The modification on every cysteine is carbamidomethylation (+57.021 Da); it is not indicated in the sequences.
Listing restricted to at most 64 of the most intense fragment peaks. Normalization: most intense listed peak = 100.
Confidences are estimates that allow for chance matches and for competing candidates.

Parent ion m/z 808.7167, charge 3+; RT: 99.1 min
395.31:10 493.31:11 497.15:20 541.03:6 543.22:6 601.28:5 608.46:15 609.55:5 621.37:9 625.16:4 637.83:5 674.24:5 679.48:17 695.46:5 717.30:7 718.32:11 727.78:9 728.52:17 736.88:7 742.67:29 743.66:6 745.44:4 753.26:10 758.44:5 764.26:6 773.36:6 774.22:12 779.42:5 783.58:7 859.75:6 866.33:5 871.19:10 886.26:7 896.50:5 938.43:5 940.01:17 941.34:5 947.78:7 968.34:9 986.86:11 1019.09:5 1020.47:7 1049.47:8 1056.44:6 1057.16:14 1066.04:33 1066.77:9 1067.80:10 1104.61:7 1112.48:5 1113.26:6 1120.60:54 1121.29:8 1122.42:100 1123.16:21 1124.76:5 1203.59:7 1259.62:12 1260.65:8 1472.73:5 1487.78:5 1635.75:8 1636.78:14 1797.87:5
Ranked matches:
1. LSLDTDARFGHGSDYSRQQN(deam)R [very weak]
2. LSLDTDARFGHGSDYSRQQ(deam)NR [very weak]
3. LSLDTDARFGHGSDYSRQ(deam)QNR [very weak]
Positional isomers that this scan does not fully resolve.
Neutral mass: 2423.128 Da
Ion assignments under the best match:
679.48: b13^2+
940.01: b17^2+
1067.80: b19^2+ or y8
395.31: y6^2+
727.78: b14-H2O^2+
1635.75: b15
1049.47: y8-H2O
736.88: b14^2+
1112.48: y19^2+
1472.73: b14

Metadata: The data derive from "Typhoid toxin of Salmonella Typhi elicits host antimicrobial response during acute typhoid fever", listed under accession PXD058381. The sample under study is from Homo sapiens. Experimental condition: material: blood plasma, immunodepleted of 14 abundant proteins. Protease for the digest: trypsin. Acquisition: CID on LTQ Orbitrap Elite. Fragment masses are of low resolution, good to about 0.5 m/z.